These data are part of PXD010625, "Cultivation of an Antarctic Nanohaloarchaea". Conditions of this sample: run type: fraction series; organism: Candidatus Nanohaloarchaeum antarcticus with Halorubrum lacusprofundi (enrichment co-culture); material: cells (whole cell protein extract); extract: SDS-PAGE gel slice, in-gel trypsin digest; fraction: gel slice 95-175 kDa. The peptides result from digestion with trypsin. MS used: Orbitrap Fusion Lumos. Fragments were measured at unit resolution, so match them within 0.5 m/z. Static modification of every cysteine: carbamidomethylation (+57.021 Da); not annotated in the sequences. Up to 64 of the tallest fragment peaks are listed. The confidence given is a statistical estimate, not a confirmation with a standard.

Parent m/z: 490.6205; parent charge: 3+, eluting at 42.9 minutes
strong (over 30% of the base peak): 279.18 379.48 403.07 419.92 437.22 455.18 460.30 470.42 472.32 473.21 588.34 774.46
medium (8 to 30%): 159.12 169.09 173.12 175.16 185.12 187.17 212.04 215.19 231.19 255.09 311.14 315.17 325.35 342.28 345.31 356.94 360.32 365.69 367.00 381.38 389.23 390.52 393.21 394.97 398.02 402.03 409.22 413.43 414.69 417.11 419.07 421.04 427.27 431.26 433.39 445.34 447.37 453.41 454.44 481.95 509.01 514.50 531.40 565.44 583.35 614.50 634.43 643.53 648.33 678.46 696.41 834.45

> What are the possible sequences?
QIIDLIWGAALTR (0.99)

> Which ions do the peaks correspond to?
imm(W) 159.12
y1 175.16
y3 389.23
y4 460.30
b8++ 470.42
y5 531.40
b5 583.35
y6 588.34
b12++ 648.33
b6-H2O 678.46
b6 696.41
y7 774.46